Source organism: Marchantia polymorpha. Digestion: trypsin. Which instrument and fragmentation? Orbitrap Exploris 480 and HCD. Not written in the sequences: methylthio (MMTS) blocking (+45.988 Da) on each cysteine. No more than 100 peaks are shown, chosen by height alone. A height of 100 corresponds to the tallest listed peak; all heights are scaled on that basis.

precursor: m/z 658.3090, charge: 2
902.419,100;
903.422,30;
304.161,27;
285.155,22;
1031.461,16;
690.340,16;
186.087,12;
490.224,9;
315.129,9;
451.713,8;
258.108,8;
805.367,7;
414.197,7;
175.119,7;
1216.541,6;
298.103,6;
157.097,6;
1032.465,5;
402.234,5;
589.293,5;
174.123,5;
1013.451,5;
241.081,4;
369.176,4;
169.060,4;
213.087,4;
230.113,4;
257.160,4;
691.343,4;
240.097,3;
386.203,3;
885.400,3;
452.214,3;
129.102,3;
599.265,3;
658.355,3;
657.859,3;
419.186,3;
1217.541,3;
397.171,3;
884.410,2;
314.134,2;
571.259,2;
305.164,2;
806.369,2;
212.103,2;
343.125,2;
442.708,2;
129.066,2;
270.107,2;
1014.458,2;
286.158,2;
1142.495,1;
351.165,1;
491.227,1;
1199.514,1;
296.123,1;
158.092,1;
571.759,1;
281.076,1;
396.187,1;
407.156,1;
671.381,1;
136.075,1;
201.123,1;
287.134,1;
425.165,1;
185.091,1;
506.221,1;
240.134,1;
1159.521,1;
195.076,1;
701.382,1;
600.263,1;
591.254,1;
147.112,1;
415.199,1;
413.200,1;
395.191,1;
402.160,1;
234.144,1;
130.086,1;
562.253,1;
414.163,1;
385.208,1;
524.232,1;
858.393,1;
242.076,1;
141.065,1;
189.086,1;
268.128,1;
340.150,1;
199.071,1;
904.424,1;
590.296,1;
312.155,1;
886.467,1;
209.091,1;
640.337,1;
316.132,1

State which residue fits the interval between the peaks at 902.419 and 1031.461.
The peaks are 129.042 apart, matching glutamate (E) with residue mass 129.043.

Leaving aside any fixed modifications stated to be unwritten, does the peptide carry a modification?
The answer is no.

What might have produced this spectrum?
#1 VGQEPDTVADER | near certain, 99%

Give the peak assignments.
129.102: a(2); 157.097: b(2); 158.092: y(1)-NH3; 175.119: y(1); 185.091: PD-CO internal; 186.087: GQ internal; 201.123: TV internal; 213.087: PD internal; 230.113: QE-CO internal; 240.097: QE-H2O internal; 257.160: a(3); 258.108: QE internal; 268.128: b(3)-NH3; 285.155: b(3); 286.158: b(3) M+1; 287.134: y(2)-NH3; 296.123: PDT-H2O internal; 304.161: y(2); 305.164: y(2) M+1; 314.134: PDT internal; 315.129: GQE internal; 316.132: GQE internal M+1; 386.203: a(4); 396.187: b(4)-H2O; 397.171: b(4)-NH3; 402.160: y(3)-NH3; 413.200: PDTV internal; 414.197: b(4); 415.199: b(4) M+1; 419.186: y(3); 442.708: y(8)-H2O^2; 451.713: y(8)^2; 452.214: y(8)^2 M+1; 490.224: y(4); 491.227: y(4) M+1; 571.259: y(10)-H2O^2; 571.759: y(10)-H2O^2 M+1; 589.293: y(5); 590.296: y(5) M+1; 599.265: PDTVAD internal; 600.263: PDTVAD internal M+1; 690.340: y(6); 691.343: y(6) M+1; 805.367: y(7); 806.369: y(7) M+1; 884.410: y(8)-H2O; 885.400: y(8)-NH3; 902.419: y(8); 903.422: y(8) M+1; 904.424: y(8) M+2; 1013.451: y(9)-H2O; 1014.458: y(9)-H2O M+1; 1031.461: y(9); 1032.465: y(9) M+1; 1142.495: y(10)-NH3; 1159.521: y(10); 1199.514: y(11)-NH3; 1216.541: y(11); 1217.541: y(11) M+1